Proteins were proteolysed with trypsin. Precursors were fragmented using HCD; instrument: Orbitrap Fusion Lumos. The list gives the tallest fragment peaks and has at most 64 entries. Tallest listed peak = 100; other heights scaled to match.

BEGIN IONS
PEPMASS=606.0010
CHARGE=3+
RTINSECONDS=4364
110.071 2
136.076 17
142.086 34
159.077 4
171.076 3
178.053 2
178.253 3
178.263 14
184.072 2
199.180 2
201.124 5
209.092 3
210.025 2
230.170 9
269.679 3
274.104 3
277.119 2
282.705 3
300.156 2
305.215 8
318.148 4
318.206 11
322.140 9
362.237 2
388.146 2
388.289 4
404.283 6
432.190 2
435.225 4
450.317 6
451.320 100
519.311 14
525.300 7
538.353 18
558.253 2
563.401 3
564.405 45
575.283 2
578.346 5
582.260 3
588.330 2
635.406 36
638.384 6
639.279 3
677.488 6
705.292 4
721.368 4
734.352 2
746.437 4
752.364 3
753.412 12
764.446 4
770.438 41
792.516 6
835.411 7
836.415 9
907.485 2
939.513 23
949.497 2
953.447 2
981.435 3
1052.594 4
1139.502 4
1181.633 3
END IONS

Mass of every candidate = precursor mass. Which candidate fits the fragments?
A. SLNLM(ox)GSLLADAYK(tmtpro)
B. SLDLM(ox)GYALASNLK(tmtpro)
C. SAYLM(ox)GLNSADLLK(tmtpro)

Select C (SAYLM(ox)GLNSADLLK(tmtpro)). In terms of matched b and y ions, the counts are 3 for A, 4 for B and 13 for C.

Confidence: 0.99
Peak assignments:
m/z 451.320: y1
m/z 564.405: y2
m/z 282.705: y2++
m/z 677.488: y3
m/z 792.516: y4
m/z 159.077: b2
m/z 322.140: b3
m/z 435.225: b4
m/z 582.260: b5
m/z 639.279: b6
m/z 752.364: b7
m/z 953.447: b9
m/z 1139.502: b11
m/z 575.283: b6-CH4SO
m/z 734.352: b7-H2O
m/z 274.104: internal SAD
m/z 300.156: internal ADL
m/z 318.148: internal LM(ox)G
m/z 388.146: internal NSAD
m/z 432.190: internal M(ox)GLN
m/z 136.076: immonium Y
m/z 305.215: whole tag